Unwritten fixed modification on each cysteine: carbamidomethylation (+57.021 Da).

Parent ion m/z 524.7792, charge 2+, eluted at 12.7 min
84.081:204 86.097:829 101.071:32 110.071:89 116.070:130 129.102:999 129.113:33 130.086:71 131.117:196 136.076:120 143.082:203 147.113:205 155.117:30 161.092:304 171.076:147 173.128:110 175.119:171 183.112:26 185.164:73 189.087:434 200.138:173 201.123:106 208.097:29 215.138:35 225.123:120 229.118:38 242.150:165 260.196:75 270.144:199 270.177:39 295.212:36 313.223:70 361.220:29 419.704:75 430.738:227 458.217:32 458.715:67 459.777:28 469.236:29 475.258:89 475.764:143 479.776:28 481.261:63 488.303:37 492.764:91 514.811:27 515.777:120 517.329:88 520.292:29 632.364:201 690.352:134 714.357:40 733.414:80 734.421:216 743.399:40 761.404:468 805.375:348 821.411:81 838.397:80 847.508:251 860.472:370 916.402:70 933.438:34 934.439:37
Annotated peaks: 147.113 -> y1 +K, 260.196 -> y2 +I, 517.329 -> y4 +EK, 632.364 -> y5 +D, 761.404 -> y6 +E, 860.472 -> y7 +V, 430.738 -> y7²⁺, 481.261 -> y8²⁺ +T, 189.087 -> b2 +ST, 129.102 -> y1-H2O, 130.086 -> y1-NH3, 743.399 -> y6-H2O, 171.076 -> b2-H2O, 270.144 -> b3-H2O, 161.092 -> a2, 515.777 -> prec-H2O²⁺, 173.128 -> int(TV-CO), 183.112 -> int(TV-H2O), 201.123 -> int(TV), 229.118 -> int(VE), 84.081 -> immonium K-NH3, 86.097 -> immonium L/I
Peptide call: STVEDEKIK, 0.50 or STVEDEKLK, 0.50
Leucine and isoleucine cannot be told apart here.
Precursor neutral mass: 1047.544 Da
Probably co-isolated: IQDNTNSVR [z=2] - 175.119 -> y1, 242.150 -> b2, 361.220 -> y3, 475.258 -> y4, 690.352 -> y6, 805.375 -> y7, 933.438 -> y8

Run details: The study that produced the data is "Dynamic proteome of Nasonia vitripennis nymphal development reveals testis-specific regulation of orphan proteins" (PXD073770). Species of origin: Nasonia vitripennis. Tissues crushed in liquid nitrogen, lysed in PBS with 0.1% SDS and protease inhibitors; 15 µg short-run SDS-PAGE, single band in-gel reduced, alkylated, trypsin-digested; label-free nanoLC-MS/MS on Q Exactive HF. Digest: trypsin. Instrument for these spectra: Q Exactive HF.